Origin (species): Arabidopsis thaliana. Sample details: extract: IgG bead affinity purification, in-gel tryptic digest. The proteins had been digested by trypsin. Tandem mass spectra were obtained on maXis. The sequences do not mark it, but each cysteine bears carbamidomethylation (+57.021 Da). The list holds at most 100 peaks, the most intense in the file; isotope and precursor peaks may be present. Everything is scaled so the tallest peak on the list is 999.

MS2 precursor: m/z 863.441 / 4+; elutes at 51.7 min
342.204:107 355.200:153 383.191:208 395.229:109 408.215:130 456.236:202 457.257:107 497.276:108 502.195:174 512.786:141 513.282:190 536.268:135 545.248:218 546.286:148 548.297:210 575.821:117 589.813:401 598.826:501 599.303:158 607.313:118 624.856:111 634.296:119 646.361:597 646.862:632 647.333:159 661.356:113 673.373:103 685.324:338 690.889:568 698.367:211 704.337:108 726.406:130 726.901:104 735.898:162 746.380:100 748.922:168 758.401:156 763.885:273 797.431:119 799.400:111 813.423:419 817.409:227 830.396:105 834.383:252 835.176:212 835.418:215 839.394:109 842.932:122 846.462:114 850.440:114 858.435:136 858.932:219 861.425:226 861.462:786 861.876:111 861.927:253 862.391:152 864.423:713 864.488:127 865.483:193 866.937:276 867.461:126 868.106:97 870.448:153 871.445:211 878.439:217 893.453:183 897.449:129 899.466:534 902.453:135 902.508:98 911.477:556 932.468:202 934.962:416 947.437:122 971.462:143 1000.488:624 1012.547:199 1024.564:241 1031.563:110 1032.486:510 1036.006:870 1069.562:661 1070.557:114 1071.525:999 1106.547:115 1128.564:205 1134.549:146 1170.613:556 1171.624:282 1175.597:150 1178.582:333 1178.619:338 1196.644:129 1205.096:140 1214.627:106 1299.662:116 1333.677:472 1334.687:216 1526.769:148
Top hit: HTVFGGVVGGLATLAAMENVPVDESDRPLEEIK
Est. probability: 0.90
PTMs: none | Bond coverage: 14 of 32 | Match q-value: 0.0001 | Measured neutral mass: 3449.735 Da | Order not fixed by the main ion series: H1-G6, P21-K33
Annotated peaks:
ion	m/z
b10²⁺	456.236
b11²⁺	512.786
b12²⁺	548.297
b13-H2O²⁺	589.813
b13²⁺	598.826
b6	599.303
b14-H2O²⁺	646.361
b14-H2O²⁺ isotope	646.862
b15²⁺	690.889
b7	698.367
b16²⁺	726.406
b16²⁺ isotope	726.901
y13²⁺	763.885
b8	797.431
y14²⁺	813.423
prec-H2O⁴⁺	858.932
y15²⁺	870.448
b10-H2O	893.453
b10	911.477
y16²⁺	934.962
y17²⁺	1000.488
b11	1024.564
y18²⁺	1036.006
y9-NH3	1069.562
y9-NH3 isotope	1070.557
y19²⁺	1071.525
y21²⁺	1178.582
b13-H2O	1178.619
b13	1196.644
y22-H2O²⁺	1205.096
y13	1526.769